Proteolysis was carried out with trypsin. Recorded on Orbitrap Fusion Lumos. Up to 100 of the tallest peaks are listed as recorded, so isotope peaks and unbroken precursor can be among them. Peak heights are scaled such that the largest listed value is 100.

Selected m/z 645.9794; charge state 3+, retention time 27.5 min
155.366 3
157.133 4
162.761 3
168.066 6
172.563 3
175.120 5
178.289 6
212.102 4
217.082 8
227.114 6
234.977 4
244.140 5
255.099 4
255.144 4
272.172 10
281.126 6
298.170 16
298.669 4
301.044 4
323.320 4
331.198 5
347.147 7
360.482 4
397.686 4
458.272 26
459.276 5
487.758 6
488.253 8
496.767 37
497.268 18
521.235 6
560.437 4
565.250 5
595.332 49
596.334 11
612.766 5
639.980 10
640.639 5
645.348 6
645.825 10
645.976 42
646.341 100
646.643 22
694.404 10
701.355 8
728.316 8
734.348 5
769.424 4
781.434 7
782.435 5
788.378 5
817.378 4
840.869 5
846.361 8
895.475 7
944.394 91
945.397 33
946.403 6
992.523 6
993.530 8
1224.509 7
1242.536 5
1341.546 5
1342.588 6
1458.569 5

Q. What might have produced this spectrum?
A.
* SRPEEETDPNSVHSVPR (confident, 99%)

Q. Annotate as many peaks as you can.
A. y1 at 175.120, int. PN at 212.102, int. TD at 217.082, b2-NH3 at 227.114, b2 at 244.140, y2-NH3 at 255.144, y2 at 272.172, y5++ at 298.170, y5++ iso1 at 298.669, y4 at 458.272, y4 iso1 at 459.276, y9-H2O++ at 487.758, y9-NH3++ at 488.253, y9++ at 496.767, y9++ iso1 at 497.268, b9++ at 521.235, y5 at 595.332, y5 iso1 at 596.334, b11-H2O++ at 612.766, precursor-H2O+++ at 639.980, precursor+++ at 645.976, y6 at 694.404, b6 at 728.316, y7 at 781.434, y7 iso1 at 782.435, y8 at 895.475, b8 at 944.394, b8 iso1 at 945.397, b8 iso2 at 946.403, y9 at 992.523, b11-H2O at 1224.509, b11 at 1242.536

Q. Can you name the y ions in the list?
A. y1, y2, y4, y5, y6, y7, y8 and y9.

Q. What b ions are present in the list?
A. b2, b6, b8, b9 and b11.

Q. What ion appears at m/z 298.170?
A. The ion observed at m/z 298.170 is y5++. It represents the last 5 residues (HSVPR), charge 2+.